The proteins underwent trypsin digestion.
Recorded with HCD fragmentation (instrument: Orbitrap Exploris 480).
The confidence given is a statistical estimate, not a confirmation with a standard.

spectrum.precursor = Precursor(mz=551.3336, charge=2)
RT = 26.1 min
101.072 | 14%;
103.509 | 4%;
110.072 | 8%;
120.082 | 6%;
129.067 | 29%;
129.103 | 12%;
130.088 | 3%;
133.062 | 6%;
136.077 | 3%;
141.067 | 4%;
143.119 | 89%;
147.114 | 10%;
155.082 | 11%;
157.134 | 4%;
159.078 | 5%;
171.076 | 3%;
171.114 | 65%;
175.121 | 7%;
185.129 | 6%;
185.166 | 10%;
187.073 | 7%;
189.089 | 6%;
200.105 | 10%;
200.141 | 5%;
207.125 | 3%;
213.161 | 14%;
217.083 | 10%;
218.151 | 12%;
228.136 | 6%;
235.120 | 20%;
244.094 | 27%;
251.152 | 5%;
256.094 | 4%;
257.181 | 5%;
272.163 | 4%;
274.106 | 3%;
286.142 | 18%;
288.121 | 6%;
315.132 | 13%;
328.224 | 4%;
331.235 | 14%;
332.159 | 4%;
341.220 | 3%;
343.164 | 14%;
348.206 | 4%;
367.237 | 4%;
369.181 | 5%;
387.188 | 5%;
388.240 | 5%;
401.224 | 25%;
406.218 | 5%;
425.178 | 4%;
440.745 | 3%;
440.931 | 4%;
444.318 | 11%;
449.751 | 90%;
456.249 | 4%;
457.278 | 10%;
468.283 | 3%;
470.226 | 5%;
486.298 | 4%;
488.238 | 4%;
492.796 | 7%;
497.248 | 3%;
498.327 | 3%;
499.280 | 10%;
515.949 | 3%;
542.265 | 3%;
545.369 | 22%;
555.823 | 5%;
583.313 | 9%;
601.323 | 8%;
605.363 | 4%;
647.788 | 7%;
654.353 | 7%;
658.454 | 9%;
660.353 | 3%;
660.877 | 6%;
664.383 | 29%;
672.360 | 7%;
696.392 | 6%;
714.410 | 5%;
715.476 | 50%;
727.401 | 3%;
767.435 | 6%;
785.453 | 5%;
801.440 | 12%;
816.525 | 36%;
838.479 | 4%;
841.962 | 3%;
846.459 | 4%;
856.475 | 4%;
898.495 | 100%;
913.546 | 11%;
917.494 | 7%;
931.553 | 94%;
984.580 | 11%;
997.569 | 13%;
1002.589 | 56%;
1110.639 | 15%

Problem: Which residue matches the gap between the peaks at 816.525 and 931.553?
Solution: A gap of 115.028 fits aspartate (D), residue mass 115.027.

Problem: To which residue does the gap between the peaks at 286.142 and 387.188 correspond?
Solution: The match is threonine (T): gap 101.046, residue mass 101.048.

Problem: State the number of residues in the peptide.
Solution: It has 11 residues.

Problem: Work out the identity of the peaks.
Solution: 129.103 y1-H2O, 130.088 y1-NH3, 141.067 internal-TG-H2O, 143.119 a2, 147.114 y1, 157.134 internal-LA-CO, 159.078 internal-TG, 171.114 b2, 185.129 internal-LA, 187.073 internal-AD, 189.089 internal-DT-CO, 200.141 y2-H2O, 217.083 internal-DT, 218.151 y2, 256.094 internal-DTG-H2O, 272.163 internal-TGL, 274.106 internal-DTG, 286.142 b3, 288.121 internal-ADT, 328.224 internal-LTL, 331.235 y3, 369.181 b4-H2O, 387.188 b4, 444.318 y4, 457.278 y9-H2O^2, 492.796 y10-H2O^2, 545.369 y5, 658.454 y6, 715.476 y7, 816.525 y8, 913.546 y9-H2O, 931.553 y9, 984.580 y10-H2O, 1002.589 y10

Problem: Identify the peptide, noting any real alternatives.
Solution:
#1 VADTGLTLLAK (99%)
Probable second peptide in the scan: AGADQVLVPHLYGGVR (3+), giving 129.067 b2, 175.121 y1, 200.105 b3, 315.132 b4, 664.383 y6, 801.440 y7, 898.495 y8, 997.569 y9